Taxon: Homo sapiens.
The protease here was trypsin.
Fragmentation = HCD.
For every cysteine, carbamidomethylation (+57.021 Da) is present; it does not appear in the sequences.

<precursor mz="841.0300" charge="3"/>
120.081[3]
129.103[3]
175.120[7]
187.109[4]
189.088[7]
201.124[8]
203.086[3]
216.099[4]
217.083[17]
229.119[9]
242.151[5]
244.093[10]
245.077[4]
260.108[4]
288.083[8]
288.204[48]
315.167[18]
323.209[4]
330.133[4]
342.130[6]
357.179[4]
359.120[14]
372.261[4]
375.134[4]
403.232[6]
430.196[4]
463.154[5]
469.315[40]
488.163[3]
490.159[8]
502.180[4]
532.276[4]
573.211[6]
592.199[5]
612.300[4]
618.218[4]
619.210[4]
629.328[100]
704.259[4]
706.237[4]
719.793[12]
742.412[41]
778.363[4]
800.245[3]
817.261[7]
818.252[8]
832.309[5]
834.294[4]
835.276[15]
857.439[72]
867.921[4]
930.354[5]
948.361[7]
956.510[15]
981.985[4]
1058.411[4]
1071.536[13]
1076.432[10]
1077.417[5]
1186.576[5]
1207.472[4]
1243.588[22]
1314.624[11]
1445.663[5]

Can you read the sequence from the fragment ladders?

Precursor neutral mass is 2520.068 Da (m/z 841.0300, charge state 3+).

y-ion series, C-terminus onward, starting at 19.018 (water plus a proton):
y1 175.120: +156.102 = R
y2 288.204: +113.084 = L/I
y3 403.232: +115.028 = D
y4 532.276: +129.044 = E
y5 629.328: +97.052 = P
y6 742.412: +113.084 = L/I
y7 857.439: +115.027 = D
y8 956.510: +99.071 = V
y9 1071.536: +115.026 = D
y11 1243.588: +172.052 = a gap (could be D + G, in either order)
y12 1314.624: +71.036 = A
y13 1445.663: +131.039 = M
The whole peptide (MH+) lies 1075.41 above the last y ion, matching a gap, left open

Here is the b series, read from the N-terminus and starting from a proton (1.007):
b2 217.083: +216.076 = a gap (could be D + T, or E + S, in either order)
b4 463.154: +246.071 = a gap (could be D + M, in either order)
b5 592.199: +129.045 = E
b6 706.237: +114.038 = N
b7 835.276: +129.039 = a mass that would fit E
b8 948.361: +113.085 = L/I
b9 1076.432: +128.071 = Q
b10 1207.472: +131.040 = M

From these steps alone: {216.076}{246.071}EN{129.039}LQMA{172.052}DVDLPEDLR. Any L could be I.

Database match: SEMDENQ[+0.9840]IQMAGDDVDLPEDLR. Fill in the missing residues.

SE weighs 216.075, for the gap of 216.076.
MD weighs 246.067, for the gap of 246.071.
Q[+0.9840] weighs 129.043, for the gap of 129.039.
GD weighs 172.048, for the gap of 172.052.
Peptide mass: 2520.063 Da (calculated).

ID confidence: 90%
Lower-ranked matches: SEMDEN[+0.9840]QIQMAGDDVDLPEDLR 5%
Fragment annotation (top candidate):
y1: 175.120
a2: 189.088
int(DL-28): 201.124
int(MA): 203.086
int(EN-28): 216.099
b2: 217.083
int(DL): 229.119
int(IQ): 242.151
int(EN): 244.093
int(DE): 245.077
int(QM): 260.108
int(GDD): 288.083
y2: 288.204
y5(2+): 315.167
int(DDV): 330.133
int(PED): 342.130
int(NQ[+0.9840]I): 357.179
int(DEN): 359.120
int(MAGD): 375.134
y3: 403.232
b4: 463.154
int(DENQ[+0.9840]): 488.163
int(MDEN): 490.159
y4: 532.276
b5: 592.199
y5-17: 612.300
y5: 629.328
b6: 706.237
y6: 742.412
y14-18(2+): 778.363
b7-17: 818.252
b7: 835.276
y7: 857.439
b8-18: 930.354
b8: 948.361
y8: 956.510
b9-18: 1058.411
y9: 1071.536
b9: 1076.432
b10: 1207.472
y11: 1243.588
y12: 1314.624
y13: 1445.663